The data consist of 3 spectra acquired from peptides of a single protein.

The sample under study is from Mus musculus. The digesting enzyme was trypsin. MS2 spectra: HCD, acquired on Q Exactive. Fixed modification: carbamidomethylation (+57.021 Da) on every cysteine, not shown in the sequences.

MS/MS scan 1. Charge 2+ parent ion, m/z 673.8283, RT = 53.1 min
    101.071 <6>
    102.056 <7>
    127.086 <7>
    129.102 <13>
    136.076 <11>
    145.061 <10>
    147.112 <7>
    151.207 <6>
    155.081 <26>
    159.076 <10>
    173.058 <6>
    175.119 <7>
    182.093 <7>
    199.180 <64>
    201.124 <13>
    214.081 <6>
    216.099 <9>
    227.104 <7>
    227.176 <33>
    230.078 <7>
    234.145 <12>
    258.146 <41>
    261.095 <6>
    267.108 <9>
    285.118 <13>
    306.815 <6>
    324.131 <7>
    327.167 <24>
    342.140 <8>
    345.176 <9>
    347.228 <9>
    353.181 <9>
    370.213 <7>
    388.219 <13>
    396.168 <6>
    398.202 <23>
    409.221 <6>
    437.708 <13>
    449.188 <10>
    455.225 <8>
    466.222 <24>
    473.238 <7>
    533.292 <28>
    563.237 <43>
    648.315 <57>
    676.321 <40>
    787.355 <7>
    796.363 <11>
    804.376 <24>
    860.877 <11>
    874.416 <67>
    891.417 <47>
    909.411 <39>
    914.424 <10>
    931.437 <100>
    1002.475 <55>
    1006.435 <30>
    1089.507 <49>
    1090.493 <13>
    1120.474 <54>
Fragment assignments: imm Q 101.07, y1 175.12, a2 199.18, b2 227.18, y3 449.19, y4 563.24, y5 676.32, y6-NH3 787.36, y6 804.38, y7 891.42, y8 1006.44, y9 1120.47
Proposed sequence: LLNDSQLNNCR
Assignment confidence: very high, 99%

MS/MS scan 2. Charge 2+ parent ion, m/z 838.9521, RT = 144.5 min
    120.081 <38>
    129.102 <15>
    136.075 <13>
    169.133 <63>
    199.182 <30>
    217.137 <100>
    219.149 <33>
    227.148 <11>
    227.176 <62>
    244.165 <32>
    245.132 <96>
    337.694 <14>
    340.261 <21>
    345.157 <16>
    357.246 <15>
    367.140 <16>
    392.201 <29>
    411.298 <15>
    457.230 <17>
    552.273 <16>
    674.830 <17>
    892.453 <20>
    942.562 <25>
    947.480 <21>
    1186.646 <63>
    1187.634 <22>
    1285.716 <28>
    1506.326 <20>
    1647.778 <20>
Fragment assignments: imm F 120.08, y1-H2O 129.10, a2 217.14, y2 244.17, b2 245.13, y3 357.25, b3 392.20, internal DEVL 457.23, y8 942.56, b8 947.48, y10 1186.65, y11 1285.72
Proposed sequence: IMFVDEVLMIELPK
Assignment confidence: very high, 99%

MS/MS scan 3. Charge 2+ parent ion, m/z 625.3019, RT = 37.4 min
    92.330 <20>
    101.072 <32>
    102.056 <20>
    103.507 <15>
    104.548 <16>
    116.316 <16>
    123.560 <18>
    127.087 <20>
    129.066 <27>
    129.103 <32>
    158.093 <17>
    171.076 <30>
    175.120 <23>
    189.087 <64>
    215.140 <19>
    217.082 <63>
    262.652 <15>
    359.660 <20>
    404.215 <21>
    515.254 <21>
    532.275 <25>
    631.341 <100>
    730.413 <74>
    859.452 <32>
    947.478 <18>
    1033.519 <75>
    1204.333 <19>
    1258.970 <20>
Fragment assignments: imm Q 101.07, imm E 102.06, internal AG 129.07, y1-H2O 129.10, a2 189.09, b2 217.08, y4 404.22, y5-NH3 515.25, y5 532.28, y6 631.34, y7 730.41, y8 859.45, y10 1033.52
Proposed sequence: TDSSEVVQAGEK
Assignment confidence: very high, 99%

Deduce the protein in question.
E3 ubiquitin-protein ligase UHRF1 (Uhrf1, Q8VDF2).

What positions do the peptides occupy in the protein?
LLNDSQLNNCR (257-267), IMFVDEVLMIELPK (268-281), TDSSEVVQAGEK (370-381).

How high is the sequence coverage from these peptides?
5%, that is 37 of 782 residues.